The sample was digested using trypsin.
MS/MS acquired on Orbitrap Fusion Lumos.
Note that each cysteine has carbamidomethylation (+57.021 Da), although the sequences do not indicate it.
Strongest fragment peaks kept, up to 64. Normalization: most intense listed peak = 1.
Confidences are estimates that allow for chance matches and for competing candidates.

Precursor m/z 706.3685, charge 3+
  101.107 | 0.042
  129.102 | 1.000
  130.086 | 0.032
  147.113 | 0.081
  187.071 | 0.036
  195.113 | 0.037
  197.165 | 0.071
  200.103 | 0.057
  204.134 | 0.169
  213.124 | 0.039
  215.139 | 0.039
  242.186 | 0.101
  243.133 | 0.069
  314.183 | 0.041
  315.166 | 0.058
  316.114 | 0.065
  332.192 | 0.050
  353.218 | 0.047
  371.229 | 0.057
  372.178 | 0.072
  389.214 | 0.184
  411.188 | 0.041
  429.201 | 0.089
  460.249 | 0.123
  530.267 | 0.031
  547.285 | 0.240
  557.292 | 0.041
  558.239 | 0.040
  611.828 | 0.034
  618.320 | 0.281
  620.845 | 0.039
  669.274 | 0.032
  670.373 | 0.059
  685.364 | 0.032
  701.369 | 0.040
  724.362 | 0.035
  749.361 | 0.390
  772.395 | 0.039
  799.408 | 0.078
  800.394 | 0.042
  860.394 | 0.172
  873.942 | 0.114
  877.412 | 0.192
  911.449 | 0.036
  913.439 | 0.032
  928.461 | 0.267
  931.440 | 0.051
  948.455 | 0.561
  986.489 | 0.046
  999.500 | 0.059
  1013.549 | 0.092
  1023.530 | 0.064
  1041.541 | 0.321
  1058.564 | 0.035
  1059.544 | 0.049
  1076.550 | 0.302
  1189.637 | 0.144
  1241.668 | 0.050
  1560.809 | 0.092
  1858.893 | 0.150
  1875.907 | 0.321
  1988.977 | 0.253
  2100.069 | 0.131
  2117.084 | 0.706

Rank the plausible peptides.
KLEGELEELKAQMASAGQGK
Estimated probability: 0.99

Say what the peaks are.
101.107 is a1, 129.102 is y1-18, 130.086 is y1-17, 147.113 is y1, 187.071 is int EG, 195.113 is y4^2, 200.103 is int AQ, 204.134 is y2, 215.139 is int LE-28, 242.186 is b2, 243.133 is int LE, 314.183 is y3-18, 315.166 is y3-17, 316.114 is int EGE, 332.192 is y3, 353.218 is b3-18, 371.229 is b3, 372.178 is int ELE, 389.214 is y4, 460.249 is y5, 547.285 is y6, 557.292 is b5, 611.828 is b11-18^2, 618.320 is y7, 620.845 is b11^2, 670.373 is b6, 724.362 is y14^2, 749.361 is y8, 772.395 is y15-17^2, 799.408 is b7, 860.394 is y9-17, 873.942 is y17^2, 877.412 is y9, 928.461 is b8, 931.440 is y10-17, 948.455 is y10, 986.489 is y19-17^2, 1013.549 is a9, 1023.530 is b9-18, 1041.541 is b9, 1076.550 is y11, 1189.637 is y12, 1560.809 is y15, 1858.893 is y18-17, 1875.907 is y18, 1988.977 is y19, 2117.084 is p

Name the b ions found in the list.
b2, b3, b5, b6, b7, b8, b9 and b11.